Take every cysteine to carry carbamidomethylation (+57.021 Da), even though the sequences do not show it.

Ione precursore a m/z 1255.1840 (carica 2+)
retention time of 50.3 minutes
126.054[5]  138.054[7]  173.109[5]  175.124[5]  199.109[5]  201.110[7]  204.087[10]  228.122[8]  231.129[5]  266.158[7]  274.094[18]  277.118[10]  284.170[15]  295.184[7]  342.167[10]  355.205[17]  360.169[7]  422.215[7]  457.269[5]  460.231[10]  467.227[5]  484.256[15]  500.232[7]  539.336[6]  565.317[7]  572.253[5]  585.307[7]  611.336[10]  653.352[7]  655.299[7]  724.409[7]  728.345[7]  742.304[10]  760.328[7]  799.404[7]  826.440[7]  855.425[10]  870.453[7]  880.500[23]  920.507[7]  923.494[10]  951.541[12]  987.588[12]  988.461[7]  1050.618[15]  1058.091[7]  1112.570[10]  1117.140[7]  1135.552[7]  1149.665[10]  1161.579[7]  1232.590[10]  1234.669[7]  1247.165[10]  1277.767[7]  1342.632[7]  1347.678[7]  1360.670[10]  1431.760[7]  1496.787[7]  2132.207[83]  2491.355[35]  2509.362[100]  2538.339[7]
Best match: EFTPPVQAAYQKVVAGVANALAHK
Estimated confidence: 0.99
Mods: none
Elemental formula: C115H181N31O32
Monoisotopic mass: 2508.3489 Da
Precursor error: +1.8 ppm
Share of listed intensity explained: 47%
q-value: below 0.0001
From protein: Hemoglobin subunit beta (HBB, P68871)
Protein's organism: Homo sapiens
Assigned peaks: [(284.17, "y2"), (355.21, "y3"), (539.34, "y5"), (724.41, "y7"), (880.50, "y9"), (951.54, "y10"), (1050.62, "y11"), (1149.67, "y12"), (1277.77, "y13"), (2132.21, "y21"), (1117.14, "y22++"), (277.12, "b2"), (799.40, "b7"), (870.45, "b8"), (1232.59, "b11"), (1360.67, "b12"), (1058.09, "y21-NH3++"), (2509.36, "p")]

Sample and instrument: The study's record names Homo sapiens and Trypanosoma cruzi cruzi. Mucin homogenised, Con A then albumin/IgG depletion columns, acetone precipitation, EasyPep trypsin digestion; nanoLC on TripleTOF 6600+, pooled DDA runs for spectral library, samples by SWATH DIA. Proteins were proteolysed with trypsin. Recorded on TripleTOF 6600.